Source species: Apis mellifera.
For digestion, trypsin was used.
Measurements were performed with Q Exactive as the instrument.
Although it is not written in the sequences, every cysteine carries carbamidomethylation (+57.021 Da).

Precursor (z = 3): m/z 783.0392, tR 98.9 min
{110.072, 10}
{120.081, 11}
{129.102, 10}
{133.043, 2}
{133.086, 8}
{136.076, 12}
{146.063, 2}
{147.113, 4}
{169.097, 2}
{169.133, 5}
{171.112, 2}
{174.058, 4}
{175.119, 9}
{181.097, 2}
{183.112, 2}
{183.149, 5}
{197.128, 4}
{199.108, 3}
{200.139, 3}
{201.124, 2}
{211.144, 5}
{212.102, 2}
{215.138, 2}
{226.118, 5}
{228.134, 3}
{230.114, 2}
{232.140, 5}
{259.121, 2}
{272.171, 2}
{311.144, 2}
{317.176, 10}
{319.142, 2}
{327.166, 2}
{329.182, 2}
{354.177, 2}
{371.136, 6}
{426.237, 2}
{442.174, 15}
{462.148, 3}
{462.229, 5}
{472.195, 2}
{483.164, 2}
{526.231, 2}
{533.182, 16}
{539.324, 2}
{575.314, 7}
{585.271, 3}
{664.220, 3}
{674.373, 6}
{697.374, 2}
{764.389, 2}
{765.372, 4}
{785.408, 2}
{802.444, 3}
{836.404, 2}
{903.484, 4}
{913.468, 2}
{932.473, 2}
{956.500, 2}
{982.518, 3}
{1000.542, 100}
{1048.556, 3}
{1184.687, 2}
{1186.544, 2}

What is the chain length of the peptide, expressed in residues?
Number of residues: 20.

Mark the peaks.
y1 +R = 175.119 | y2 +G = 232.140 | y3^2+ +E = 181.097 | y4 +T = 462.229 | y5 +I = 575.314 | y6 +V = 674.373 | y7 +Q = 802.444 | y8 +T = 903.484 | y9 +P = 1000.542 | b1 +[Acetyl]-M = 174.058 | b3 +QC = 462.148 | b4 +A = 533.182 | b5 +M = 664.220 | y6-NH3^2+ = 329.182 | y7-NH3 = 785.408 | y9-H2O = 982.518 | a1 = 146.063 | int. VP-CO = 169.133 | int. PT-CO = 171.112 | int. VP = 197.128 | int. PT = 199.108 | int. LN-CO = 200.139 | int. TQ-H2O = 212.102 | int. IT = 215.138 | int. LN = 228.134 | int. TQ = 230.114 | int. PTQ = 327.166 | int. VPTQ = 426.237 | int. NWNG = 472.195 | immonium C(cam) = 133.043

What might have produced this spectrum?
[Acetyl]-MQCAMLNWNGVPTQVITEGR
Match probability: 99%
Alternatives: none close

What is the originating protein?
Lipid droplet-associated hydrolase (LOC413311, A0A7M7LPW2), residues 1 to 20.

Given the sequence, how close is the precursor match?
Calculated m/z: 783.0379; error: +1.7 ppm.

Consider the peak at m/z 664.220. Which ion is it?
m/z 664.220 is labelled b5, which refers to the first 5 residues (MQCAM), charge 1+.

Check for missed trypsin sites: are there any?
There are none.